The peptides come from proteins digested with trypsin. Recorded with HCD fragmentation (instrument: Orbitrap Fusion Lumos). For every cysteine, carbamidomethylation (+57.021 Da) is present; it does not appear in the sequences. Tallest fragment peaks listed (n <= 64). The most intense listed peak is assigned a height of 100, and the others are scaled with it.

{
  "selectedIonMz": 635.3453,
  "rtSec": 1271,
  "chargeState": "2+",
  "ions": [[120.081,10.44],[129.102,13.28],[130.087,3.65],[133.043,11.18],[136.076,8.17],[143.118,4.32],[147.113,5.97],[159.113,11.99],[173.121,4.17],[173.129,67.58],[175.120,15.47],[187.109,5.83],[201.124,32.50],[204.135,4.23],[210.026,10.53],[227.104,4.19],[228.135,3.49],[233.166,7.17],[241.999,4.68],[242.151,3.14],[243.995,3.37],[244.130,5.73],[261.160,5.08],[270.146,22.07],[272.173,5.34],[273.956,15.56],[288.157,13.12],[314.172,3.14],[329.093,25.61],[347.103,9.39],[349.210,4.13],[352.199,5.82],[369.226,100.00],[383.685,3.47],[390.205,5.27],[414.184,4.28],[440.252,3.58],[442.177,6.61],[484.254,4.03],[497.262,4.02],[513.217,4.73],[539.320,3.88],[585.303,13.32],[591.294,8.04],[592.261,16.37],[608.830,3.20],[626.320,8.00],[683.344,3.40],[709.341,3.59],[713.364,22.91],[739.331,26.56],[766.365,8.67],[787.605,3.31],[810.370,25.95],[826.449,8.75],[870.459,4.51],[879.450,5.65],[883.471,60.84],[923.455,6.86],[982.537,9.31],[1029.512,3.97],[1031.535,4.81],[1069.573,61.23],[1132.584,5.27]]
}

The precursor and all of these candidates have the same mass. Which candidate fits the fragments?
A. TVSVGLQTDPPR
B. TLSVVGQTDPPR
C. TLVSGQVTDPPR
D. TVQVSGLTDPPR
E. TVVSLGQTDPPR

Candidate A. The b and y ions that match come to 12 for A, 6 for B, 5 for C, 7 for D and 9 for E.

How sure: confident
Assigned peaks:
369.226 y3
173.129 a2
1069.573 y10
883.471 y8
201.124 b2
713.364 y6
270.146 b3-H2O
175.120 y1
585.303 y5
288.157 b3
159.113 internal VS-CO
982.537 y9
826.449 y7
187.109 internal VS
352.199 y3-NH3
244.130 internal SVG
272.173 y2
484.254 y4
539.320 b6-H2O
242.151 internal LQ